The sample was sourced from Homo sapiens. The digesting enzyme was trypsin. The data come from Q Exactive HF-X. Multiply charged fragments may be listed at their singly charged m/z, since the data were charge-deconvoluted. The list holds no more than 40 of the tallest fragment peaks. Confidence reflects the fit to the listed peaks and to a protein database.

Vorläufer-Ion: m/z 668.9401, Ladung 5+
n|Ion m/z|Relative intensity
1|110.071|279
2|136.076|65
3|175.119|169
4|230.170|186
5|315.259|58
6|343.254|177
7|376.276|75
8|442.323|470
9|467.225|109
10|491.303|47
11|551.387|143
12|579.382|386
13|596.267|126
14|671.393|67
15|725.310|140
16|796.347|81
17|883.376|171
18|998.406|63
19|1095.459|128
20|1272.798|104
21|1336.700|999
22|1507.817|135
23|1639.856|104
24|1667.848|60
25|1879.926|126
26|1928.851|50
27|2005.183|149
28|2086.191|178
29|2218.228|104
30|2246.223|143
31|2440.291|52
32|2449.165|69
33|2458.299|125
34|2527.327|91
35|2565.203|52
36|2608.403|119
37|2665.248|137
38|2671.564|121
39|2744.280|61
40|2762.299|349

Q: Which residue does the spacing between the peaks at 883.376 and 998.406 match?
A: That is a gap of 115.030, so it matches aspartate (D) (residue mass 115.027).

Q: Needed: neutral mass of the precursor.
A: 3339.664 Da, which is the difference m/z − 1.00728 multiplied by 5.

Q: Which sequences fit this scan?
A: [TMT6plex]-LVHPTDK[TMT6plex]YSNK[TMT6plex]DC[Carbamidomethyl]PDSAEEYER - 0.99

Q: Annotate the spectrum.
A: 110.07 -> immonium H | 136.08 -> immonium Y | 175.12 -> y1 | 230.17 -> cleaved tag | 315.26 -> a1 | 343.25 -> b1 | 442.32 -> b2 | 467.23 -> y3 | 551.39 -> a3 | 579.38 -> b3 | 596.27 -> y4 | 671.39 -> int. PTDK[TMT6plex] | 725.31 -> y5 | 796.35 -> y6 | 883.38 -> y7 | 998.41 -> y8 | 1095.46 -> y9 | 1928.85 -> y14 | 2086.19 -> b12 | 2218.23 -> a13 | 2246.22 -> b13 | 2440.29 -> b15-H2O | 2449.17 -> y16 | 2458.30 -> b15 | 2527.33 -> b16-H2O | 2665.25 -> y18 | 2744.28 -> y19-H2O | 2762.30 -> y19

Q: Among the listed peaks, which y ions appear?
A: y1, y3, y4, y5, y6, y7, y8, y9, y14, y16, y18 and y19.